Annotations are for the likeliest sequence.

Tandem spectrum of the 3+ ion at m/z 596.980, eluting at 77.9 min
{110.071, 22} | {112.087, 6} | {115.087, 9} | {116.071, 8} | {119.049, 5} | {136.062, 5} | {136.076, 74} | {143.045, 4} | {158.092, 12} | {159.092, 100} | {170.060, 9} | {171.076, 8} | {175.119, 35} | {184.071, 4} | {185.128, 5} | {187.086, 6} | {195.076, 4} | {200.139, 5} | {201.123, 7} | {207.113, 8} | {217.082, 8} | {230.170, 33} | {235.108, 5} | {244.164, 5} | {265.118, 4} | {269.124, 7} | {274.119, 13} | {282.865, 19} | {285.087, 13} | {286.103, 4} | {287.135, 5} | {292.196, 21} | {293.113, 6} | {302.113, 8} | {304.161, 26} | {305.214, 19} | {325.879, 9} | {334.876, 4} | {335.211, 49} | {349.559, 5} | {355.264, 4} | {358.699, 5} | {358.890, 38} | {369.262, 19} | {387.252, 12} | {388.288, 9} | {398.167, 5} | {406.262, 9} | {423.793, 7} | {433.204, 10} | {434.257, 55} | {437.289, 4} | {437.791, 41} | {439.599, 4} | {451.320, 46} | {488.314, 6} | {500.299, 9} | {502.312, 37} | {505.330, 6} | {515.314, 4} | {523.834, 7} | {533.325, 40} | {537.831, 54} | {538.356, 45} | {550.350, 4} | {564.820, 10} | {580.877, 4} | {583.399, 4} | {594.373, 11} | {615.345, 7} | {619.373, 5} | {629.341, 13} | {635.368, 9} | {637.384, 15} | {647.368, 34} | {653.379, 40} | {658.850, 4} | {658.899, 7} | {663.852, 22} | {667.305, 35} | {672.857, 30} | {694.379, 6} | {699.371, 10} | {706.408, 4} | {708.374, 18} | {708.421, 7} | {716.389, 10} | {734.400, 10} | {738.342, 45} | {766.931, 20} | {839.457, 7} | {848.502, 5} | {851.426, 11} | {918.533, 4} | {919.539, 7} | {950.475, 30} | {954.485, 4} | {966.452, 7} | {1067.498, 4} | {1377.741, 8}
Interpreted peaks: [(451.320, "y1 +K[TMTpro]"), (538.356, "y2 +S"), (653.379, "y3 +D"), (839.457, "y4 +W"), (954.485, "y5 +D"), (434.257, "b1 +[TMTpro]-E"), (533.325, "b2 +V"), (647.368, "b3 +N"), (734.400, "b4 +S"), (950.475, "b6 +TD"), (635.368, "y3-H2O"), (515.314, "b2-H2O"), (716.389, "b4-H2O"), (406.262, "a1"), (505.330, "a2"), (619.373, "a3"), (706.408, "a4"), (159.092, "immonium W"), (305.214, "cleaved tag")]
ID: [TMTpro]-EVNSTDWDSK[TMTpro]
Estimated confidence: 0.99
Next best: none
Cleavages seen: 9 of 9
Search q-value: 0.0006
Source protein: Charged multivesicular body protein 7 (CHMP7, Q8WUX9)
Residues: 43-52
Taxon: Homo sapiens
Measured neutral mass: 1787.918 Da
Stretches of unproven order: none
Probable co-eluting peptide: [TMTpro]-K[TMTpro]HEAIETDIAAYEER, 4+, precursor 596.57. Ions: y1 175.119, y2 304.161, y3 433.204, y5 667.305, y6 738.342, y7 851.426, y8 966.452, y9 1067.498

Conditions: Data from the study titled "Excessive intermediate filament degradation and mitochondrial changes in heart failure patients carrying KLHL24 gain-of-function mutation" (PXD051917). Sample: Homo sapiens. The study asks how a gain-of-function mutation in the ubiquitin ligase adaptor KLHL24 causes heart failure. It compares patient-derived induced pluripotent stem cell cardiomyocytes carrying the mutation with gene-repaired isogenic controls by TMT proteomics, and patient left ventricle tissue with control tissue by label-free proteomics. Digestion enzyme: trypsin. The peptide ions were fragmented by HCD; the mass spectrometer was Orbitrap Exploris 480.